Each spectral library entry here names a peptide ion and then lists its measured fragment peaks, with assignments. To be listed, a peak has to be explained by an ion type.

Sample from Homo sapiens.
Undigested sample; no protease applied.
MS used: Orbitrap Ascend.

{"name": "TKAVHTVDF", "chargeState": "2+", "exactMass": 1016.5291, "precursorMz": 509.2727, "masses": [1017.538, 852.460, 788.396, 281.113, 166.086, 120.081, 618.288, 737.431, 620.353, 537.315, 230.150, 409.221, 719.422, 308.172, 770.384, 709.439, 319.685, 453.208, 638.362, 212.139, 239.115, 301.187, 717.360, 400.257, 458.749, 263.103, 834.444, 173.129, 600.277, 110.071, 417.728, 316.151, 338.183, 369.219, 360.214, 201.124, 215.103, 372.261, 283.177, 519.304, 237.135, 699.348], "heights": [999, 819, 622, 447, 317, 315, 252, 231, 225, 224, 209, 171, 153, 134, 133, 126, 126, 104, 98, 85, 80, 79, 74, 73, 72, 71, 71, 68, 66, 63, 63, 54, 48, 47, 46, 42, 40, 36, 36, 36, 34, 30], "ann": ["precursor+", "b8+", "y7+", "y2+", "y1+", "immonium F", "y5+", "b7+", "b6-H2O+", "b5+", "b2+", "internal-AVHT", "b7-H2O+", "internal-AVH", "y7-H2O+", "a7+", "b6++", "internal-HTVD", "b6+", "b2-H2O+", "internal-HT", "b3+", "y6+", "b4+", "y8++", "y2-H2O+", "b8-H2O+", "internal-TV-CO", "y5-H2O+", "immonium H", "b8-H2O++", "internal-TVD", "internal-VHT", "b7++", "b7-H2O++", "internal-TV", "internal-VD", "a4+", "b3-H2O+", "b5-H2O+", "internal-VH", "y6-H2O+"]}
Match confidence: 99%

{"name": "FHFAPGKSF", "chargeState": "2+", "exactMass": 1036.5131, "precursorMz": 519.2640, "masses": [120.081, 285.135, 432.204, 283.177, 257.140, 110.071, 253.118, 890.452, 166.086, 503.241, 370.209, 354.214, 356.172, 414.191, 235.109, 510.255, 381.213, 320.159], "heights": [999, 856, 328, 304, 231, 177, 173, 153, 130, 122, 72, 71, 48, 43, 39, 34, 32, 22], "ann": ["immonium F", "b2+", "b3+", "internal-PGK", "a2+", "immonium H", "y2+", "y8+", "y1+", "b4+", "internal-PGKS", "internal-APGK", "internal-HFA", "b3-H2O+", "y2-H2O+", "precursor-H2O++", "y3+", "b6-H2O++"]}
Match confidence: 99%

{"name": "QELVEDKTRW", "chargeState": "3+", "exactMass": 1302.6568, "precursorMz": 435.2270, "masses": [705.370, 834.411, 933.481, 816.399, 462.246, 1046.559, 1099.574, 240.098, 201.124, 590.344, 452.251, 159.092, 1157.595, 295.675, 581.294, 241.084, 696.323, 287.162, 229.120, 361.198, 429.557, 588.307, 550.291, 371.189, 354.165, 541.286, 344.180, 579.800], "heights": [999, 956, 896, 822, 610, 375, 277, 224, 183, 177, 174, 171, 134, 129, 112, 103, 98, 97, 94, 90, 80, 72, 60, 59, 52, 50, 35, 12], "ann": ["y5+", "y6+", "y7+", "y6-H2O+", "y3+", "y8+", "b9+", "b2-H2O+", "internal-VE-CO", "y4+", "b4-H2O+", "immonium W", "y9-H2O+", "y4++", "b5-H2O+", "b2-NH3+", "b6-H2O+", "y4-NH3++", "internal-VE", "y2+", "precursor-NH3+++", "y9++", "b9++", "b3+", "b3-NH3+", "b9-H2O++", "y5-H2O++", "y9-NH3++"]}
Match confidence: 99%

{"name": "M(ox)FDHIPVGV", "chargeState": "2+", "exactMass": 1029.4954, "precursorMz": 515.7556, "masses": [660.282, 120.081, 621.371, 856.402, 547.197, 632.286, 175.108, 110.071, 913.426, 371.229, 118.086, 596.282, 379.170, 828.407], "heights": [999, 866, 488, 422, 359, 277, 274, 223, 180, 142, 115, 93, 86, 68], "ann": ["b5+", "immonium F", "y6+", "b7+", "b4+", "a5+", "y2+", "immonium H", "b8+", "y4+", "y1+", "b5-CH4SO+", "b6++", "a7+"]}
Match confidence: 99%

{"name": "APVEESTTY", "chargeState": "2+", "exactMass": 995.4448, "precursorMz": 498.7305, "masses": [182.081, 136.076, 455.213, 526.252, 326.172, 283.129, 696.323, 397.208, 141.102, 797.371, 169.097, 613.286, 542.247, 265.119], "heights": [999, 758, 313, 259, 245, 242, 230, 139, 138, 132, 113, 83, 55, 38], "ann": ["y1+", "immonium Y", "internal-PVEE", "b5+", "internal-PVE", "y2+", "b7-H2O+", "b4+", "a2+", "b8-H2O+", "b2+", "b6+", "internal-PVEES", "y2-H2O+"]}
Match confidence: 99%

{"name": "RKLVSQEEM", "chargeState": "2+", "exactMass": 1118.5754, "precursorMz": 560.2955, "masses": [1119.585, 970.531, 841.491, 712.447, 497.357, 261.091, 942.544, 813.494, 824.466, 150.059, 477.258, 216.098, 398.288, 469.362, 584.391, 345.142, 390.134, 412.244, 259.092, 279.102, 241.083, 684.451, 566.378, 474.184, 356.728, 823.480, 695.419, 623.237], "heights": [999, 516, 343, 141, 137, 101, 91, 75, 65, 62, 45, 41, 33, 33, 32, 22, 22, 19, 19, 18, 18, 17, 15, 14, 13, 11, 10, 10], "ann": ["precursor+", "b8+", "b7+", "b6+", "b4+", "y2-H2O+", "a8+", "a7+", "b7-NH3+", "y1+", "b8-NH3++", "internal-SQ", "b3+", "a4+", "b5+", "internal-SQE", "y3-H2O+", "b7-H2O++", "internal-EE", "y2+", "internal-EE-H2O", "a6+", "b5-H2O+", "internal-SQEE", "b6++", "b7-H2O+", "b6-NH3+", "y5+"]}
Match confidence: 99%